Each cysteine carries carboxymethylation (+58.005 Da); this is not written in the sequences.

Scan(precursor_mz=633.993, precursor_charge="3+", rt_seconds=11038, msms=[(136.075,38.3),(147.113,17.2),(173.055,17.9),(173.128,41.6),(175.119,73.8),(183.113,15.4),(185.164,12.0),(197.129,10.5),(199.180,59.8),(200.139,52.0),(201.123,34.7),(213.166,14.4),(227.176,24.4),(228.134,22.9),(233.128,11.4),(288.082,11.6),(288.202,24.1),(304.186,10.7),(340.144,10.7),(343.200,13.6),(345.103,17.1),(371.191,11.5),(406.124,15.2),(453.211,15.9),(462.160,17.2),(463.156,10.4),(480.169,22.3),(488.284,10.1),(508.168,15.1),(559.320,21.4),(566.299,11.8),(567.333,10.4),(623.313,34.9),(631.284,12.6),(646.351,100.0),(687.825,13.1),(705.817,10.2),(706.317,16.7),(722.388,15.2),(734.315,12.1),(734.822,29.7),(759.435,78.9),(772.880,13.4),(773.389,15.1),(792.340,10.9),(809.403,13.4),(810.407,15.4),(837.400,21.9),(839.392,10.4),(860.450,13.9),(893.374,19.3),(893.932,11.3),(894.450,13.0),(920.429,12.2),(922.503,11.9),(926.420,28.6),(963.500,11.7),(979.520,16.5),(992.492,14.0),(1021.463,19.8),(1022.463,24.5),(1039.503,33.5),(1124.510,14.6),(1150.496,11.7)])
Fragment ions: 175.12: y1 +R, 567.33: y5, 963.50: y8 +HQM, 1124.51: y9 +C, 631.28: y10²⁺ +H, 687.83: y11²⁺ +L, 772.88: y13²⁺ +AV, 837.40: y14²⁺ +E, 893.93: y15²⁺ +L, 227.18: b2 +IL, 809.40: y7-NH3, 199.18: a2, 773.39: y13²⁺ iso1
Potential peptides:
1) ILEAVLHCHQMGVVHR: 99%
Modified residues: only the fixed ones | Chemical formula: C82H134N26O22S2 | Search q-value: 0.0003 | Measured neutral mass: 1898.957 Da | Order not fixed by the main ion series: A4-V5, H9-M11, G12-H15

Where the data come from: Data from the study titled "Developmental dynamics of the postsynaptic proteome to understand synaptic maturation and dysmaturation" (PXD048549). Species in the dataset: Callithrix jacchus and Mus musculus. Conditions of this sample: health: normal; time: adult; extract: postsynaptic density fraction. Proteolytic enzyme: trypsin. The peptide ions were fragmented by HCD; the mass spectrometer was Q Exactive HF-X.